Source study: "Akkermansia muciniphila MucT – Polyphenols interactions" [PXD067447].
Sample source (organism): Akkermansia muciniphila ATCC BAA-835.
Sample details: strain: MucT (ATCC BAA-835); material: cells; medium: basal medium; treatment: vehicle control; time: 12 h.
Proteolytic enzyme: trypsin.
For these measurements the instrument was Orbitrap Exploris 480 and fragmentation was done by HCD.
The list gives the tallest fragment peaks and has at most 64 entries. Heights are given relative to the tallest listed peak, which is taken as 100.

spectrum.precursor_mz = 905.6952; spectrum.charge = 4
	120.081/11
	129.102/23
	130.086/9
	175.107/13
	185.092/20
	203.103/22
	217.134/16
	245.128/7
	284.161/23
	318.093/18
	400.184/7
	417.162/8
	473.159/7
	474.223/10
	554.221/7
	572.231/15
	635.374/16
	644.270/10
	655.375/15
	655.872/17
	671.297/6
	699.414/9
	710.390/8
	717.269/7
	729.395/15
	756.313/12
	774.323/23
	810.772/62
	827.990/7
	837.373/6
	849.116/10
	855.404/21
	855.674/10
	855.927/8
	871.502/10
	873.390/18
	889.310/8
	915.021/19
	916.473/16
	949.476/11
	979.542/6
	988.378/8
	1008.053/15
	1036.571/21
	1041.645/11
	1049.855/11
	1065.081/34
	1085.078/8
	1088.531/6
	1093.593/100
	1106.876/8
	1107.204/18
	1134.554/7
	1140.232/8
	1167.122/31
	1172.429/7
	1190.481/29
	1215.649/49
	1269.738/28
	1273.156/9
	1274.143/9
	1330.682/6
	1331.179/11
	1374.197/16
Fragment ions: y9 = 1041.645, y11 = 1269.738, y11 2+ = 635.374, y12 2+ = 699.414, y15 2+ = 827.990, y16 2+ = 871.502, y17 2+ = 915.021, y18 2+ = 979.542, y19 2+ = 1008.053, y20 2+ = 1036.571, y21 2+ = 1065.081, y21 3+ = 710.390, y22 2+ = 1093.593, y22 3+ = 729.395, y23 2+ = 1167.122, y24 2+ = 1215.649, y24 3+ = 810.772, y25 2+ = 1273.156, y25 3+ = 849.116, y26 2+ = 1330.682, y27 2+ = 1374.197, y27 3+ = 916.473, y28 3+ = 949.476, y34 3+ = 1106.876, b2 = 203.103, b5 = 474.223, b9 = 774.323, b10 = 873.390, b13 = 1190.481, y1-H2O = 129.102, y1-NH3 = 130.086, y22-NH3 2+ = 1085.078, b2-H2O = 185.092, b3-H2O = 284.161, b9-H2O = 756.313, a2 = 175.107, internal-PF-CO = 217.134, internal-PF = 245.128, internal-SDD = 318.093, internal-VSDD = 417.162, imm F = 120.081, y34 3+ iso1 = 1107.204, y26 2+ iso1 = 1331.179
Best match: TTVGDGGGEVSDDPFGGGGESSSGLKPMPSIRSLLQK, probability 99%
Elemental formula: C152H247N43O57S
Monoisotopic mass: 3618.7472 Da
Precursor error: +1.2 ppm
Cleavages seen: 20 of 36
Protein's organism: Akkermansia muciniphila
Observed mass: 3618.752 Da
Order taken from the database: G4-D5, G6-E9, S23-L25, P27-M28, P29-K37